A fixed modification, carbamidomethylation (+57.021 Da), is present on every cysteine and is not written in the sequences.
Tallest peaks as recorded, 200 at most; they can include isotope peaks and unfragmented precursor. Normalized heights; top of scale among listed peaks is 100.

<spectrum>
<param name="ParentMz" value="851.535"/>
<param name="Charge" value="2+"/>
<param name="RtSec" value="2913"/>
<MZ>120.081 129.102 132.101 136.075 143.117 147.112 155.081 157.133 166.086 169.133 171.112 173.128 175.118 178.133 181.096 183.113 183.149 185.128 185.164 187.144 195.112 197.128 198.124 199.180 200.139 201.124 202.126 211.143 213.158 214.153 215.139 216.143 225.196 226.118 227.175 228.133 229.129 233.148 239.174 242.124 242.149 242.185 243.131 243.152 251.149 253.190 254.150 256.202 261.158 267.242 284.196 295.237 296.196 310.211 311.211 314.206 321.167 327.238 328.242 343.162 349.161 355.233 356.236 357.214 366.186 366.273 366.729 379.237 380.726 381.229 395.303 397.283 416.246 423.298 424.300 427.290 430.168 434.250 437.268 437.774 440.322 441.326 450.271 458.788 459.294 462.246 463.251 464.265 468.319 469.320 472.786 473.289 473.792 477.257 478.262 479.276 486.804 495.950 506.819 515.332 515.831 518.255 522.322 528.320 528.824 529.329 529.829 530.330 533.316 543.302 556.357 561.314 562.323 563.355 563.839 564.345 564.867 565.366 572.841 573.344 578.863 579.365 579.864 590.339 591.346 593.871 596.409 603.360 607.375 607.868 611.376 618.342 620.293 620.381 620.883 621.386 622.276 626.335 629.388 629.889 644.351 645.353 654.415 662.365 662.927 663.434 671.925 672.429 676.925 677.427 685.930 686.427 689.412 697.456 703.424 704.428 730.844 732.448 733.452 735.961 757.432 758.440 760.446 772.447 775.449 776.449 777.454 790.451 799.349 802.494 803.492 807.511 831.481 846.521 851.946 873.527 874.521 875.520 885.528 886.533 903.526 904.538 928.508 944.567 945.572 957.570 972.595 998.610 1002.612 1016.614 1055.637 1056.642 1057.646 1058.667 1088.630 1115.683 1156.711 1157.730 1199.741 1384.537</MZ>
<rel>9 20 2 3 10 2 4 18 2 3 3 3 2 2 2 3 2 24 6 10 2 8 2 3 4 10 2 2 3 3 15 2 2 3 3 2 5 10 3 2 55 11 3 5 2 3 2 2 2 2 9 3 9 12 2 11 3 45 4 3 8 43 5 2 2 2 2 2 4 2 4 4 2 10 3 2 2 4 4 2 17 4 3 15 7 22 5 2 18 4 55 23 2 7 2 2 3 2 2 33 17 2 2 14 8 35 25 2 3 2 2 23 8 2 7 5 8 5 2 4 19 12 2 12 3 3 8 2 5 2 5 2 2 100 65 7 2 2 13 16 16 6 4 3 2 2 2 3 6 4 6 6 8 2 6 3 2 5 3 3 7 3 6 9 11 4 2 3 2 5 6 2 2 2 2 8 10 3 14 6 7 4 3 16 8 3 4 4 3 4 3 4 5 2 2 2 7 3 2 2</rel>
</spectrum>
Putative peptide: LAGLLKPGGHLVTLVTL (confidence 99%)
PTMs: none
Theoretical neutral mass: 1701.0553 Da
Matched intensity: 59%
Backbone bonds with an ion: 13 of 16
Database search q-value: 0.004
Termini: one end was not made by the enzyme
Fragment assignments: b13-H2O++ at 620.381, b13-H2O++ iso1 at 620.883, b3+ at 242.149, b10++ at 472.786, a4+ at 327.238, b4+ at 355.233, b11++ at 529.329, b11++ iso1 at 529.829, b2+ at 185.128, internal PGGHLV at 561.314, b10++ iso1 at 473.289, internal PGGHL at 462.246, b12++ at 578.863, a2+ at 157.133, b5+ at 468.319, a5+ at 440.322, b10+ at 944.567, b13++ iso1 at 629.889, y2-H2O+ at 215.139, b13++ at 629.388, b12++ iso1 at 579.365, internal LK at 242.185, y3-H2O+ at 314.206, internal GL-CO at 143.117, internal VT at 201.124, y2+ at 233.148, internal GLL at 284.196, internal PGGHLV iso1 at 562.323, b6+ at 596.409, b10+ iso1 at 945.572, internal PGGH at 349.161, b13-H2O++ iso2 at 621.386, b12+ at 1156.711, b14++ at 685.930, internal LV-CO at 185.164, b14-H2O++ at 676.925, b14++ iso1 at 686.427, b4+ iso1 at 356.236, b3+ iso1 at 243.152, b11+ at 1057.646, internal PGGHL iso1 at 463.251, a4+ iso1 at 328.242, b14-H2O++ iso1 at 677.427, internal PG at 155.081, a5+ iso1 at 441.326, b5+ iso1 at 469.320, internal LV at 213.158, internal LL-CO at 199.180, internal LL at 227.175, internal VT-CO at 173.128, internal VT-H2O at 183.113, internal GL at 171.112, a3+ at 214.153, y4-H2O+ at 427.290, b9+ at 807.511, b10++ iso2 at 473.792, internal VT iso1 at 202.126, internal HL at 251.149, b12++ iso2 at 579.864, b11++ iso2 at 530.330, y2-H2O+ iso1 at 216.143, y1+ at 132.101

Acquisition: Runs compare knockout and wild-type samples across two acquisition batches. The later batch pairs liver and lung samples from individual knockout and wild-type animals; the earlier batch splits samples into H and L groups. The proteins had been digested by trypsin. Fragmentation used: HCD.